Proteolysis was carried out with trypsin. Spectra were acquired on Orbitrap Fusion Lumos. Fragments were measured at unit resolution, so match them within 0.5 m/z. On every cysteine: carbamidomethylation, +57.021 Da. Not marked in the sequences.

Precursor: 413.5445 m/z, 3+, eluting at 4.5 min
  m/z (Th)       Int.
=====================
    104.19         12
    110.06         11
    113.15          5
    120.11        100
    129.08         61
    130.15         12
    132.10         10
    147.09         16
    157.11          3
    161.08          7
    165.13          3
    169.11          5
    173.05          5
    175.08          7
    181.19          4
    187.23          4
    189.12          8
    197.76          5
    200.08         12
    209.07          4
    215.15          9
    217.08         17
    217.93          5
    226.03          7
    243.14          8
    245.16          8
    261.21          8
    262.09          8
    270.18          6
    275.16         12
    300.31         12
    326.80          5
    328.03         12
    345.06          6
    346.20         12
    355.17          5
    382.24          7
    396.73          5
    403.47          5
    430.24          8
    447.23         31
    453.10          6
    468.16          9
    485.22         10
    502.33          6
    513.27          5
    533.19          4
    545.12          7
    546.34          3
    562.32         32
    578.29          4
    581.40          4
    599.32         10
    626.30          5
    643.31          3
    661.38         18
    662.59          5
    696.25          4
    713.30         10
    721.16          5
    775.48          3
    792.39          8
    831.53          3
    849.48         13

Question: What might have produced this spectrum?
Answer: FNQGMVDTAKK
Probability correct: 0.99

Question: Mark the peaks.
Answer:
y1 147.09
y2 275.16
y3 346.20
y5 562.32
y6 661.38
y8 849.48
b5 578.29
y1-H2O 129.08
y6-H2O 643.31
y4 or b4 447.23
y7 or b7 792.39
immonium F 120.11

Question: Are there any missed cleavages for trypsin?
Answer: 1 found, after K10.

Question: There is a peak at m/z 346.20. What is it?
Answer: m/z: 346.20 | Ion: y3 | Description: the last 3 residues (AKK), charge 1+

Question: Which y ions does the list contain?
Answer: y1, y2, y3, y5, y6 and y8.

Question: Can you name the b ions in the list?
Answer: b5.